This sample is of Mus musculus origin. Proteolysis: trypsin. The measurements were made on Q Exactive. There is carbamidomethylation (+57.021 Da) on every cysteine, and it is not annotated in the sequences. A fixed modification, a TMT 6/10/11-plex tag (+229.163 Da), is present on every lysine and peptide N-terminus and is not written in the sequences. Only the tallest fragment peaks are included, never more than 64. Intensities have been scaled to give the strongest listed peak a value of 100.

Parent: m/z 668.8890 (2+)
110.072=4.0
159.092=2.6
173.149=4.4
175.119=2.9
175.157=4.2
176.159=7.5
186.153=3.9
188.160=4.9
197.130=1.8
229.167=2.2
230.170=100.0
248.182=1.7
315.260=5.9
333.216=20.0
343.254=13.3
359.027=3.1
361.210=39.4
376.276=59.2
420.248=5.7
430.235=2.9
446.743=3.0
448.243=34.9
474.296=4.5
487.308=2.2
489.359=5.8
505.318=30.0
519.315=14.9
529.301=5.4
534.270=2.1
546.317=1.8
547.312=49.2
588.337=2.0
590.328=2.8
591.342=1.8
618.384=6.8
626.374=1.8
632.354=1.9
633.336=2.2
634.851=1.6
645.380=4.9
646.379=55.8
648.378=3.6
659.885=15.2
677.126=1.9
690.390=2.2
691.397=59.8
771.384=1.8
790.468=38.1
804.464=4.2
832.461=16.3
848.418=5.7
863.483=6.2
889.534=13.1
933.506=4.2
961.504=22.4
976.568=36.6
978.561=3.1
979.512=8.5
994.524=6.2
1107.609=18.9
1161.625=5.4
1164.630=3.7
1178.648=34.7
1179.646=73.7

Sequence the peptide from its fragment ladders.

With a charge of 2+, the precursor at m/z 668.8890 amounts to 1335.763 Da as a neutral molecule.

Here is the y series, read from the C-terminus and starting from water plus a proton (19.018):
y1 376.276: +357.258 = K(+229.16)
y2 505.318: +129.042 = E
y3 691.397: +186.079 = W
y4 790.468: +99.071 = V
y5 889.534: +99.066 = V
y6 976.568: +87.034 = S
Taking the last y ion from MH+ leaves 360.20 = M with the terminal +229.16

b series from the N-terminal end, starting value H+ (1.007):
b1 361.210: +360.203 = M with the terminal +229.16
b2 448.243: +87.033 = S
b3 547.312: +99.069 = V
b4 646.379: +99.067 = V
b5 832.461: +186.082 = W
b6 961.504: +129.043 = E
From the last b ion to the whole peptide (MH+ - H2O): 357.26 = K(+229.16)

matched_peptide = MSVVWEK; calculated_mass = 1335.763 Da.

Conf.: 0.99
Identified fragments:
imm(W)	159.092
tag ion	230.170
a1	333.216
b1	361.210
y1	376.276
a2	420.248
b2-H2O	430.235
b2	448.243
y2-H2O	487.308
y2	505.318
a3	519.315
b3-H2O	529.301
b3	547.312
a4	618.384
b4	646.379
precursor-H2O++	659.885
y3	691.397
y4	790.468
a5	804.464
b5	832.461
y5	889.534
a6	933.506
b6	961.504
y6	976.568